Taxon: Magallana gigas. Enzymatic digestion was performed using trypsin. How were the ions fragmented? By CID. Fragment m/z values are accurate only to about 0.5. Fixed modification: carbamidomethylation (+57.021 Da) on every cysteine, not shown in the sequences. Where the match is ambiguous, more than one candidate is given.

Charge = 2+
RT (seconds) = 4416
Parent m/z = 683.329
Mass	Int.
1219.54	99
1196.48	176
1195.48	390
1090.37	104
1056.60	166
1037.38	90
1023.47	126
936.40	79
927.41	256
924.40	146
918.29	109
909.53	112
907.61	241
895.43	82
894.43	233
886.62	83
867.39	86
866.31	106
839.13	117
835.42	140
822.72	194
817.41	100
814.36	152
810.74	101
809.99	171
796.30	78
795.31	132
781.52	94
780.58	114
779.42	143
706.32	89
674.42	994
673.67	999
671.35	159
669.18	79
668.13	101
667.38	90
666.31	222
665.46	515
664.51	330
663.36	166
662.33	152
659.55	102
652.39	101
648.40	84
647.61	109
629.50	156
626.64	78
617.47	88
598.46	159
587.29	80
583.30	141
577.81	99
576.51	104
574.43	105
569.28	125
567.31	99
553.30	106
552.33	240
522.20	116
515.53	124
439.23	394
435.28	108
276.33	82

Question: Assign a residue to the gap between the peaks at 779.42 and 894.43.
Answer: The gap is 115.01, which matches aspartate (D), residue mass 115.03.

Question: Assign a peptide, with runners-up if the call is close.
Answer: GIGDEDVQIYEK
Match confidence: 99%

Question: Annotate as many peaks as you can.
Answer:
* 439.23 = y(3)
* 552.33 = y(4)
* 779.42 = y(6)
* 894.43 = y(7)
* 1023.47 = y(8)
* 1195.48 = y(10)
* 598.46 = y(10)++
* 587.29 = b(6)
* 814.36 = b(8)
* 927.41 = b(9)
* 1219.54 = b(11)
* 662.33 = y(5)-H2O
* 663.36 = y(5)-NH3
* 569.28 = b(6)-H2O
* 553.30 = y(4) iso1
* 895.43 = y(7) iso1
* 1196.48 = y(10) iso1